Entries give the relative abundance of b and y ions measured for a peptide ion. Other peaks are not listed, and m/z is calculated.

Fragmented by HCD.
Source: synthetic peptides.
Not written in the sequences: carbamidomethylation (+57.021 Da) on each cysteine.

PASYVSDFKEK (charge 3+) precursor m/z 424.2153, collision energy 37
<peaks>
147.1128 (26.1) [y1]
169.0972 (70.7) [b2]
256.1292 (100.0) [b3]
276.1630 (50.0) [y4^2+]
404.2504 (41.3) [y3]
419.1925 (40.2) [b4]
518.2609 (4.3) [b5]
551.3188 (52.2) [y4]
666.3457 (15.2) [y5]
753.3777 (44.6) [y6]
852.4462 (18.5) [y7]
1015.5095 (3.3) [y8]
</peaks>

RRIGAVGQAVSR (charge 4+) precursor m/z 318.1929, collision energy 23
<peaks>
175.1190 (12.0) [y1]
181.1133 (4.0) [y3^2+]
216.6319 (2.0) [y4^2+]
237.4855 (1.0) [b7^3+]
262.1510 (98.0) [y2]
277.6797 (14.0) [b5^2+]
280.1717 (1.0) [b8^3+]
327.2139 (20.0) [b6^2+]
355.7246 (67.0) [b7^2+]
361.2194 (60.0) [y3]
419.7539 (100.0) [b8^2+]
432.2565 (43.0) [y4]
455.2725 (50.0) [b9^2+]
</peaks>

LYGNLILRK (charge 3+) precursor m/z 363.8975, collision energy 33
<peaks>
147.1128 (41.0) [y1]
277.1547 (9.0) [b2]
303.2139 (15.0) [y2]
321.7367 (6.0) [y5^2+]
334.1761 (7.0) [b3]
407.2689 (8.0) [y7^2+]
416.2980 (100.0) [y3]
448.2191 (14.0) [b4]
488.8005 (7.0) [y8^2+]
529.3820 (99.0) [y4]
561.3031 (4.0) [b5]
642.4661 (42.0) [y5]
756.5090 (22.0) [y6]
813.5305 (57.0) [y7]
</peaks>

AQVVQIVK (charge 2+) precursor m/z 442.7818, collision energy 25
<peaks>
147.1128 (6.0) [y1]
200.1030 (57.0) [b2]
246.1812 (5.0) [y2]
299.1714 (9.0) [b3]
359.2653 (5.0) [y3]
407.2633 (4.0) [y7^2+]
487.3239 (8.0) [y4]
586.3923 (35.0) [y5]
639.3824 (1.0) [b6]
685.4607 (100.0) [y6]
813.5193 (1.0) [y7]
</peaks>